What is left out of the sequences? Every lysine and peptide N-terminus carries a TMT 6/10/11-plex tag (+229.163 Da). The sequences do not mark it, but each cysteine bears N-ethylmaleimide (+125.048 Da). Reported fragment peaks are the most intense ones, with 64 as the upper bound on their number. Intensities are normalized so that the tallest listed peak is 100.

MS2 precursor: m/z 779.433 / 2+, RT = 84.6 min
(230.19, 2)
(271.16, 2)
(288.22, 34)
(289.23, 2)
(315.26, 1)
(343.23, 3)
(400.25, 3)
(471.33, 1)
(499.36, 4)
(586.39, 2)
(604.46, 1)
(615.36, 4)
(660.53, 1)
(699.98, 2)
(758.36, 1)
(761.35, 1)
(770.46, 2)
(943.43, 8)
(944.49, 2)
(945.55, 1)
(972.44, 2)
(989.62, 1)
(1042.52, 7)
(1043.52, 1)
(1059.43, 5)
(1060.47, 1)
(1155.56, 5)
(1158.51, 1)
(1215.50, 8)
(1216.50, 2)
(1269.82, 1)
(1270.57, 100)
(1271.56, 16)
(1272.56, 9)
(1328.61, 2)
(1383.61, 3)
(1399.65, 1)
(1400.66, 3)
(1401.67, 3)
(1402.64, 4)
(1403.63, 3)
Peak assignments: 288.22 -> y(2), 615.36 -> y(5), 1059.43 -> y(8), 1215.50 -> y(10), 343.23 -> b(1), 400.25 -> b(2), 499.36 -> b(3), 586.39 -> b(4), 943.43 -> b(6), 1042.52 -> b(7), 1155.56 -> b(8), 1270.57 -> b(9), 1383.61 -> b(10), 315.26 -> a(1), 471.33 -> a(3), 770.46 -> prec-H2O++, 944.49 -> b(6) isotope, 1043.52 -> b(7) isotope, 1060.47 -> y(8) isotope, 1216.50 -> y(10) isotope, 1271.56 -> b(9) isotope
Best match: LGVSCEVIDLR
Conf.: 99%
Chemical formula: C65[13C]4H117N16[15N]O21S | Explained intensity: 83% | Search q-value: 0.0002 | From protein: 2-oxoisovalerate dehydrogenase subunit beta, mitochondrial (Bckdhb, Q6P3A8) | Protein positions: 293-303 | Observed mass: 1556.851 Da

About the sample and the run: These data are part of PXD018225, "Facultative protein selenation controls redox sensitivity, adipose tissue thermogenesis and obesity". The origin of the sample is Mus musculus. Proteins were subjected to digestion with trypsin. Acquired on LTQ Orbitrap Velos with CID. Fragments were measured at unit resolution, so match them within 0.5 m/z.